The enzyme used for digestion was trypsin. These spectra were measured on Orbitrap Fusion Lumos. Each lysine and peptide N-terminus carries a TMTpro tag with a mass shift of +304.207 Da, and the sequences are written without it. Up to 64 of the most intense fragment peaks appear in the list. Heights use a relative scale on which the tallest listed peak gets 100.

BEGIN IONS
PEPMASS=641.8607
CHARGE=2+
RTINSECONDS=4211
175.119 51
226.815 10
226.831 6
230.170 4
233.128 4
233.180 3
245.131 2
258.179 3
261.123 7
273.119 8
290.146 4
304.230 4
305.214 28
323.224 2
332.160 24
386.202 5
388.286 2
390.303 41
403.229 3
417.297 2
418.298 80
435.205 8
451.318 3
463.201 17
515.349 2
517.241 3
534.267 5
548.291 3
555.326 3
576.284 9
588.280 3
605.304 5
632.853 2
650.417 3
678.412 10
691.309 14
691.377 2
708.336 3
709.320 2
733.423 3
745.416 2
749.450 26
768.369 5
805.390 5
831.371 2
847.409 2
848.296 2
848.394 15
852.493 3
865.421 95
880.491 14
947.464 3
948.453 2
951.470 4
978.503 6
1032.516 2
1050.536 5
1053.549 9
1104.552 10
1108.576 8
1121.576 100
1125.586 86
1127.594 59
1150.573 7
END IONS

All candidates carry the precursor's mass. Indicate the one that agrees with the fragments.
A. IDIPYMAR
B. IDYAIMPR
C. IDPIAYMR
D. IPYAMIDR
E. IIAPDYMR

IPYAMIDR, choice D.

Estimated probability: 99%
Interpreted peaks:
* 865.42 = y7+
* 418.30 = b1+
* 175.12 = y1+
* 390.30 = a1+
* 305.21 = whole tag
* 749.45 = b4+
* 332.16 = int(PYA)
* 463.20 = int(PYAM)
* 848.39 = y7-NH3+
* 880.49 = b5+
* 691.31 = int(PYAMID)
* 678.41 = b3+
* 576.28 = int(PYAMI)
* 273.12 = y2-NH3+
* 261.12 = int(PY)
* 605.30 = y5+
* 768.37 = y6+
* 386.20 = y3-NH3+
* 534.27 = y4+
* 233.13 = int(PY-CO)
* 290.15 = y2+
* 852.49 = a5+
* 517.24 = y4-NH3+
* 650.42 = a3+
* 403.23 = y3+
* 588.28 = y5-NH3+
* 245.13 = int(MI)
* 847.41 = y7-H2O+
* 515.35 = b2+
* 632.85 = precursor-H2O++